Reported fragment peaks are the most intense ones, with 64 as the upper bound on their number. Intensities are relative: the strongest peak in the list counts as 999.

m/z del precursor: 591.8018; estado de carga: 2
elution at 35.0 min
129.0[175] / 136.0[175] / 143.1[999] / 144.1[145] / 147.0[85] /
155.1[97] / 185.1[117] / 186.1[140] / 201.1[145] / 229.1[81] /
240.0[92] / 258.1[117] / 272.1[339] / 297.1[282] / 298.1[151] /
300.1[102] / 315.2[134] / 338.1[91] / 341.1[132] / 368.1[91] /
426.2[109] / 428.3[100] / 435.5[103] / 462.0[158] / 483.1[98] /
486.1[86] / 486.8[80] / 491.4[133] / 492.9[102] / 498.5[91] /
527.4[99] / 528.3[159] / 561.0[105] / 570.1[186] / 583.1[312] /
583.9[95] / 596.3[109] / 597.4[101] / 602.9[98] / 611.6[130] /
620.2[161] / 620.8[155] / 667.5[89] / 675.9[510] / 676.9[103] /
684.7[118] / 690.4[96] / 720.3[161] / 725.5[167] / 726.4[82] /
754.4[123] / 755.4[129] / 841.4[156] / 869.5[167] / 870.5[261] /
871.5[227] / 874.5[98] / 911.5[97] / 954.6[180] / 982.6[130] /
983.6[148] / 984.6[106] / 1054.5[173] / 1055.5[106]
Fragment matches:
185.1 y1
201.1 b2
272.1 b3
426.2 y3
483.1 y4
527.4 y10²⁺
583.1 p-H2O²⁺
596.3 y5
725.5 y6
726.4 y6+i
911.5 y8
982.6 y9
Likeliest peptide: EAADAELGQLR(+10)
Probability: 0.99
Mods: a heavy SILAC label on R11 | Theoretical neutral mass: 1181.5916 Da | Error: -2.1 ppm | Matched intensity: 18% | Bond coverage: 8 of 10 | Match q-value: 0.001 | Taxon: Homo sapiens | Neutral mass: 1181.589 Da | Residues the ladder does not order: D4-A5, Q9-L10

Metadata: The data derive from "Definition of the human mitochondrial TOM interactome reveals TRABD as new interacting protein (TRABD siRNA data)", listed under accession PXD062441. The sample derives from Homo sapiens. The study maps the human mitochondrial TOM complex interactome and identifies TRABD as a new interactor. In this dataset, HEK293 cells were treated with TRABD siRNA or non-targeting siRNA, SILAC labelled, and lysates were mixed to measure the effect of TRABD knockdown on the cellular proteome, in four biological replicates with a label switch. Conditions of this sample: strain: HEK293 Flp-In T-REx; material: whole cell lysate; medium: SILAC DMEM high glucose with 10% dialyzed FBS; time: 72 h after siRNA transfection; silac mix: TRABD siRNA versus non-targeting siRNA. The peptides result from digestion with trypsin. Instrument: Orbitrap Ascend; fragmentation: HCD. Fragment m/z values are accurate only to about 0.5.